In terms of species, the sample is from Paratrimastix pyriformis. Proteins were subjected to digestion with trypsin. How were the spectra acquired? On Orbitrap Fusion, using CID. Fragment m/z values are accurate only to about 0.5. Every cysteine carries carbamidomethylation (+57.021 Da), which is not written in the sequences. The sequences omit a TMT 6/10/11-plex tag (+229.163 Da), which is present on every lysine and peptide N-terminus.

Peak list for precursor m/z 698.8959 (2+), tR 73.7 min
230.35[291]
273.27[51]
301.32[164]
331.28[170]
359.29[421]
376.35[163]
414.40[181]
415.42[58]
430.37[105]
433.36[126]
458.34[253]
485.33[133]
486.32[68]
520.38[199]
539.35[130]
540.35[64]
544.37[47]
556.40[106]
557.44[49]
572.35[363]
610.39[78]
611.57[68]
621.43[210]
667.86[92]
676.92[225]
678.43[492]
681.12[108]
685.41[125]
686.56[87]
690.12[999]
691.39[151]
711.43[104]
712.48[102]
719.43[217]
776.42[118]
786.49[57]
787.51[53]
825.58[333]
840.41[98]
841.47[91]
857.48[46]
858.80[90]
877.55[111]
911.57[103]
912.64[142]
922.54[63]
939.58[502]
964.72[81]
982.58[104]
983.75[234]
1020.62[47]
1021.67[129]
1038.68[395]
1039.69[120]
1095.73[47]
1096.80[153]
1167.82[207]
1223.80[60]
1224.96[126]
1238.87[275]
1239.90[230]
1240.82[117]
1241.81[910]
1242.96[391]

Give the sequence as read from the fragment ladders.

Charge 2+ and m/z 698.8959 put the neutral mass of the precursor at 1395.777 Da.

y fragments, read from the C-terminus, starting with one water and one proton (19.018):
y1 376.35: +357.33 = K(+229.16)
y2 433.36: +57.01 = G
y3 520.38: +87.02 = S
y4 621.43: +101.05 = T
y5 678.43: +57.00 = G
y6 825.58: +147.15 = F
y7 939.58: +114.00 = N
y8 1038.68: +99.10 = V
From the final y ion to the whole peptide (MH+): 358.10 = E with the terminal +229.16

Beginning at a proton (1.007), read the b ions from the N-terminus:
b1 359.29: +358.28 = E with the terminal +229.16
b2 458.34: +99.05 = V
b3 572.35: +114.01 = N
b4 719.43: +147.08 = F
b5 776.42: +56.99 = G
b6 877.55: +101.13 = T
b8 1021.67: +144.12 = a gap that fits G + S (order open)
Subtract the last b ion from the whole peptide (MH+, less water): 357.10 = K(+229.16)

EVNFGTSGK matches; calculated mass 1395.776 Da.

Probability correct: 99%
Annotation: a1 (331.28) | b1 (359.29) | y1 (376.35) | a2 (430.37) | y2 (433.36) | b2 (458.34) | y3 (520.38) | a3 (544.37) | b3 (572.35) | y4 (621.43) | y5 (678.43) | precursor-H2O++ (690.12) | b4 (719.43) | b5 (776.42) | y6 (825.58) | b6 (877.55) | y7-NH3 (922.54) | y7 (939.58) | y8-H2O (1020.62) | b8 (1021.67) | y8 (1038.68) | y8 isotope (1039.69)